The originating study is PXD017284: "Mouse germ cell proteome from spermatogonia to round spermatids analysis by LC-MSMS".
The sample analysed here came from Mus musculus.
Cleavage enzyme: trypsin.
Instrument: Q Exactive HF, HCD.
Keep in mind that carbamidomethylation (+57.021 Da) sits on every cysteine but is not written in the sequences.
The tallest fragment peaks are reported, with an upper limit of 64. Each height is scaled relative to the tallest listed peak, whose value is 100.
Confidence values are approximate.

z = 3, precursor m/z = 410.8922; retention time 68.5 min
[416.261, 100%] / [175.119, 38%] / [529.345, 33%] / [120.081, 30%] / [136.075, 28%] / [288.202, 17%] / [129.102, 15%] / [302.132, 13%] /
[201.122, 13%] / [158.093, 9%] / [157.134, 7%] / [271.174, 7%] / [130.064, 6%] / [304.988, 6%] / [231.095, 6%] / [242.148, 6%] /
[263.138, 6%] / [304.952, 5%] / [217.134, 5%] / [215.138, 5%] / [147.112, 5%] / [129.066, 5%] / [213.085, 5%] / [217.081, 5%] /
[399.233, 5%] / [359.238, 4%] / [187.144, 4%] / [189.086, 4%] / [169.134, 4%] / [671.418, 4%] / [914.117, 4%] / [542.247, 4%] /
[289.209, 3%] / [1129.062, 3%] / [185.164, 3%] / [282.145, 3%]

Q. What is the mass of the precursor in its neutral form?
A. 1229.655 Da [(m/z − 1.00728) × 3].

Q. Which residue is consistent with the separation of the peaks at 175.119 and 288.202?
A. Taking the difference yields 113.083, in agreement with leucine or isoleucine (L/I), residue mass 113.084.

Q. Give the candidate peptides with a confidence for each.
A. TDITEAALGALR (0.99)

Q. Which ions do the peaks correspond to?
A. internal-GA at 129.066, y1-NH3 at 158.093, y1 at 175.119, internal-IT-CO at 187.144, a2 at 189.086, internal-TE-H2O at 213.085, internal-IT at 215.138, b2 at 217.081, internal-TE at 231.095, internal-ALG at 242.148, y2-NH3 at 271.174, y2 at 288.202, internal-TEA at 302.132, y3 at 359.238, y4-NH3 at 399.233, y4 at 416.261, y5 at 529.345, b5-H2O at 542.247, y7 at 671.418

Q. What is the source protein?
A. NADPH:adrenodoxin oxidoreductase, mitochondrial (Fdxr, Q61578), residues 208 to 219.

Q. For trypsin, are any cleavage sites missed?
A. None were missed.

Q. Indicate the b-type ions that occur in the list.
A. b2.

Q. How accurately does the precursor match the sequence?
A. Error in ppm: -5.5 (calculated m/z 410.8945).